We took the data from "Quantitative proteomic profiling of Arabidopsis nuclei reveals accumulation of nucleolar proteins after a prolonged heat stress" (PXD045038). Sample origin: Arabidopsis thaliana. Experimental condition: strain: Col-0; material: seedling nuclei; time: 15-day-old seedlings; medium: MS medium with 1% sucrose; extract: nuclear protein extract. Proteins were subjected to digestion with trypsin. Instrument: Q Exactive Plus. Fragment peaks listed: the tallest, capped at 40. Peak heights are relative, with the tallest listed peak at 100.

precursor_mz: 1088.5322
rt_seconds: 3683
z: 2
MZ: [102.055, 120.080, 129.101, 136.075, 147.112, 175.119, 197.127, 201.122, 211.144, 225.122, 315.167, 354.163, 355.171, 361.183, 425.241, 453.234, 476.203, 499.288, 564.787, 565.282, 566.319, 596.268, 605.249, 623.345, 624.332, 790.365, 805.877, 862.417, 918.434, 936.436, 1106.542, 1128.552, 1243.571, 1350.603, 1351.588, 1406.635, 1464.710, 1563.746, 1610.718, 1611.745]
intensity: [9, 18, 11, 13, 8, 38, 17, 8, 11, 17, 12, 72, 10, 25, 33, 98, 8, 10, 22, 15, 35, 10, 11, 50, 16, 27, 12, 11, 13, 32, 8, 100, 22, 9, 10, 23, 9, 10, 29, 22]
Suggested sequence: [Gln->pyro-Glu]-QIEVLGFYDPLQGKEDADR
Est. probability: 99%
Explained intensity: 78%
Stretches of unproven order: Q1-I2, P10-L11, G13-K14, A17-D18
Peak assignments: y10 1128.552, b4 453.234, b3 354.163, b6 623.345, y1 175.119, b5 566.319, a4 425.241, y14 1610.718, y7 790.365, y3 361.183, y12 1406.635, y11 1243.571, y10^2 564.787, imm F 120.080, a2 197.127, b2 225.122, y8 918.434, imm Y 136.075, y14^2 805.877, y15^2 862.417, internal PL 211.144, y5 605.249, imm E 102.055, y4 476.203
Likely co-fragmented peptide: SLNIAIVLDEGLPSPTESYR (2+), giving b2 201.122, b3 315.167, b5 499.288, y8 936.436, y10 1106.542